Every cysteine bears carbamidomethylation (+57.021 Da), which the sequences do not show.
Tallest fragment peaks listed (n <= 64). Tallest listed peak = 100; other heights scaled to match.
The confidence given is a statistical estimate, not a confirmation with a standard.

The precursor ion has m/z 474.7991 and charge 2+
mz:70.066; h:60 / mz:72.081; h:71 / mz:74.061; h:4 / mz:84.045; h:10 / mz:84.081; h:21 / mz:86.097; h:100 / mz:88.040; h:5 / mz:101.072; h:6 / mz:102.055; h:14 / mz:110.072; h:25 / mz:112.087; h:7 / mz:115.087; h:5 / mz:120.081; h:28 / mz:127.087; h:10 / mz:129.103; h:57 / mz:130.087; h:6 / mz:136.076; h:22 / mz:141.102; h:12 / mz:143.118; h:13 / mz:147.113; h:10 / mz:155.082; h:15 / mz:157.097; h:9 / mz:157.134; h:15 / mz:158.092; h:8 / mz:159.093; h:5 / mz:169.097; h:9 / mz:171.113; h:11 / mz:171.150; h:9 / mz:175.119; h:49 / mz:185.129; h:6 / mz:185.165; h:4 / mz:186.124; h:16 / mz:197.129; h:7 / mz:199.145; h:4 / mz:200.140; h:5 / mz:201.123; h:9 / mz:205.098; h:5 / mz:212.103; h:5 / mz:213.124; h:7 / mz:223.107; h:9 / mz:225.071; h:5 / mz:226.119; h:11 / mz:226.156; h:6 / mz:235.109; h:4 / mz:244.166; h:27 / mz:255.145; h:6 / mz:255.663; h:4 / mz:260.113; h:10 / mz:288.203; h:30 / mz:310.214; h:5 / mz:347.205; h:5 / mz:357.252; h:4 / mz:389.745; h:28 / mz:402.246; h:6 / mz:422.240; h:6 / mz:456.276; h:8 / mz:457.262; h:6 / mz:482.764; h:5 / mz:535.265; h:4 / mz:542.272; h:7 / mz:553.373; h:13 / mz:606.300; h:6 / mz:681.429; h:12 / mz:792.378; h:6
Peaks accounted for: imm P (70.066), imm V (72.081), imm K-NH3 (84.081), imm L/I (86.097), y1-H2O (129.103), y1-NH3 (130.087), a2 (143.118), y1 (147.113), b2 (171.113), int(GPG) (212.103), int(PGA) (226.119), y2-H2O (226.156), y2 (244.166), int(PVL) (310.214), y3 (357.252), y8 2+ (389.745), int(PGAPV) (422.240), y5 (553.373), y7 (681.429)
Putative IDs:
1) LGPGAPVLPK: 0.70
2) LGPGAPVIPK: 0.30
I/L variants: identical fragment masses.
Precursor neutral mass: 947.584 Da

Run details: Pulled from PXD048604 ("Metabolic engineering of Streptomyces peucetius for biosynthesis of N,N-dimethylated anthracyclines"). Taxon: Streptomyces peucetius subsp. caesius. Digestion: trypsin. Spectra were recorded on Q Exactive HF using HCD fragmentation.